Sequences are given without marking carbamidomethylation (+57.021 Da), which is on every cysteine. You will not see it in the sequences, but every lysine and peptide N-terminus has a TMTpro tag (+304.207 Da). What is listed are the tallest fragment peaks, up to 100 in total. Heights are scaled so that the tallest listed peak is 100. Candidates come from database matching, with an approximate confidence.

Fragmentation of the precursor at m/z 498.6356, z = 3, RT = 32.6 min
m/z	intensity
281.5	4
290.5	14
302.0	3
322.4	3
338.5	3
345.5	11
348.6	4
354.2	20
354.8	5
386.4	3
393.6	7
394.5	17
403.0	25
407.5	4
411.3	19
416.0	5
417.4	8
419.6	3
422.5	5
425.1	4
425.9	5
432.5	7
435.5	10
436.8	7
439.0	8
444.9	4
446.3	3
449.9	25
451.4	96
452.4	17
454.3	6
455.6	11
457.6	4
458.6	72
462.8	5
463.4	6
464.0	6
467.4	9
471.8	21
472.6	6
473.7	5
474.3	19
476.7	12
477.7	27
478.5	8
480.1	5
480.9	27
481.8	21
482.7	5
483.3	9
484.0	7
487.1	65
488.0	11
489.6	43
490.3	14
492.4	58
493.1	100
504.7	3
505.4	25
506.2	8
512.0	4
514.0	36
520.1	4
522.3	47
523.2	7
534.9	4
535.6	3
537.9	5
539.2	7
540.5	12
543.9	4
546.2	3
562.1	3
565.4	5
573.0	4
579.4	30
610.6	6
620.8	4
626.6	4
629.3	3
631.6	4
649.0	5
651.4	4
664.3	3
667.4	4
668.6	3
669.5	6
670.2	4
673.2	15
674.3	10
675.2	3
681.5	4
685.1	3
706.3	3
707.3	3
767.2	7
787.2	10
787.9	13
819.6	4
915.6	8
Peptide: SLPANQQK, strong
Theoretical neutral mass: 1492.8859 Da; Intensity explained: 35%; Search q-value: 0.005; From protein: Carnosine N-methyltransferase (CARNMT1, Q8N4J0); Location: 93-100; Taxon: Homo sapiens; Observed mass: 1492.885 Da
Ions assigned: {"y2++": 290.5, "b5++": 394.5, "y4++": 411.3, "y1+": 451.4, "y1+ 13C": 452.4, "b6++": 458.6, "p-H2O+++": 493.1, "b2+": 505.4, "b7++": 522.3, "y2+": 579.4, "b6+": 915.6}

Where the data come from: Species: Homo sapiens. Conditions of this sample: material: cultured cells; health: pancreatic ductal adenocarcinoma (KRAS mutant); extract: total peptides (global proteome); multiplexed conditions: SCH772984 1 uM vs vehicle (DMSO), 1 h and 24 h; fraction: 8. Enzymatic digestion was performed using trypsin. The spectra come from Orbitrap Fusion Lumos, and fragmentation was by CID. MS2 resolution: low (0.5 m/z tolerance).